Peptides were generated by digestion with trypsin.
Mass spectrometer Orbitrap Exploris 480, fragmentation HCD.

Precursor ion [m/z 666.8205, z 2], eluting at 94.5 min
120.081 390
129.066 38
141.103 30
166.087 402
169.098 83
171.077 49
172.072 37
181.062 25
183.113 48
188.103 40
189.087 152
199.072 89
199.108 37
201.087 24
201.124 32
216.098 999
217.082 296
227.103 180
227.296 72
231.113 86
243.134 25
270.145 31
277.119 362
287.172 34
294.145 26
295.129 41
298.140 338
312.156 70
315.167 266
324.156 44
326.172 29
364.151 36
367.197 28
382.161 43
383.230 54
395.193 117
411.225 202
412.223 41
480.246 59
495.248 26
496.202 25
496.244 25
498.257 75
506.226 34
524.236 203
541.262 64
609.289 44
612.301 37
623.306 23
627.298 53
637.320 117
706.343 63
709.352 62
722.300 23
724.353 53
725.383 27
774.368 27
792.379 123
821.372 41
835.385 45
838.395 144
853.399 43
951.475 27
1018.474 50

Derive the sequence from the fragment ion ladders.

At charge 2+, a precursor m/z of 666.8205 gives a neutral mass of 1331.626 Da.

For the y series, read from the C-terminus and start from water plus a proton (19.018):
y1 166.087: +147.069 = F
y2 295.129: +129.042 = E
y3 382.161: +87.032 = S
y4 495.248: +113.087 = L/I
y(n) 792.379: +297.131 = a gap of unknown composition
y(n) 1018.474: +226.095 = a gap, perhaps E + P
Last y ion to MH+: 314.16 = a gap, perhaps K + W

b-ion series, N-terminus onward, starting at 1.007 (a proton):
b2 216.098: +215.091 = a gap, perhaps N + T, or Q + S
b3 315.167: +99.069 = V
b4 412.223: +97.056 = P
b5 541.262: +129.039 = E
b7 709.352: +168.090 = a gap, perhaps A + P
b8 838.395: +129.043 = E
b9 951.475: +113.080 = L/I
Spacing between the final b ion and MH+ minus water: 363.15 = a gap of unknown composition

So far the sequence reads [215.091]VPE[168.090]ELSEF, with masses in place of the unread parts. L = Leu or Ile.

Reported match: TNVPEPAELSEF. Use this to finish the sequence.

215.091 = TN (calculated 215.091)
168.090 = PA (calculated 168.090)
Peptide mass: 1331.625 Da (calculated).

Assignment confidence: secure
Peak assignments: 120.081 is Imm-F | 141.103 is int(PA-CO) | 166.087 is y1 | 169.098 is int(PA) | 183.113 is int(LS-H2O) | 188.103 is a2 | 189.087 is int(SE-CO) | 199.072 is b2-NH3 | 199.108 is int(PE-CO) | 201.087 is int(AE) | 201.124 is int(LS) | 216.098 is b2 | 217.082 is int(SE) | 227.103 is int(PE) | 243.134 is int(EL) | 277.119 is y2-H2O | 287.172 is a3 | 295.129 is y2 | 298.140 is b3-NH3 | 315.167 is b3 | 324.156 is int(PEP) | 326.172 is int(VPE) | 364.151 is y3-H2O | 382.161 is y3 | 395.193 is b4-NH3 | 411.225 is int(PAEL) | 412.223 is b4 | 495.248 is y4 | 498.257 is int(PAELS) | 524.236 is b5-NH3 | 541.262 is b5 | 627.298 is int(PAELSE) | 637.320 is int(PEPAEL) | 709.352 is b7 | 774.368 is y7-H2O | 792.379 is y7 | 821.372 is b8-NH3 | 838.395 is b8 | 951.475 is b9 | 1018.474 is y9